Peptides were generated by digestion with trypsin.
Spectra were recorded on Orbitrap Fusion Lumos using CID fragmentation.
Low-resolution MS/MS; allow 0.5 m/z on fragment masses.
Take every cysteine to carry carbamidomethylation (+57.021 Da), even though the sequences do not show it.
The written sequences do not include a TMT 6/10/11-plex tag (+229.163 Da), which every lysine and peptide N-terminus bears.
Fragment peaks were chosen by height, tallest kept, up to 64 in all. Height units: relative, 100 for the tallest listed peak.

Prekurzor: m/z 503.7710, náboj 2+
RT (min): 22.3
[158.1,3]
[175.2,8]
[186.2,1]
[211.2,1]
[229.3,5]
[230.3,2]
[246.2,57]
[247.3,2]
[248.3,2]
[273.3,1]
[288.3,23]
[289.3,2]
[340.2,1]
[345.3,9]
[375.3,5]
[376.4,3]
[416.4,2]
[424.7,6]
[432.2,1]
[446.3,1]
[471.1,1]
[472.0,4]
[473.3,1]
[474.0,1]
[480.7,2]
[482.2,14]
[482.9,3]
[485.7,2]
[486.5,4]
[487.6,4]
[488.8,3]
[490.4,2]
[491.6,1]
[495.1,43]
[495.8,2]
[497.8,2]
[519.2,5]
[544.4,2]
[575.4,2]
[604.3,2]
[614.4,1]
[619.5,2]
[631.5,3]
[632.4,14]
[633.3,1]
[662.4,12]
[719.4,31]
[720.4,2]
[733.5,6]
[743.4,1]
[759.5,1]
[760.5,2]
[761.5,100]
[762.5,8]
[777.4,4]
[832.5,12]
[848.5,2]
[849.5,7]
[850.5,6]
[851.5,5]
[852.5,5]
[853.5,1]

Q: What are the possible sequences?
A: DSSLEAR
P(correct): 0.99
Next best: nothing close

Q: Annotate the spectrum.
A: 158.1 y1-NH3, 175.2 y1, 229.3 y2-NH3, 246.2 y2, 288.3 y5^2, 345.3 b1, 375.3 y3, 495.1 parent-H2O^2, 519.2 b3, 632.4 b4, 633.3 b4 iso1, 662.4 y6, 761.5 b5, 762.5 b5 iso1, 832.5 b6

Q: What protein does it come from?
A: Serine/threonine-protein kinase 11-interacting protein (STK11IP, Q8N1F8), residues 939 to 945.

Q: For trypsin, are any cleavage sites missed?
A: No, none.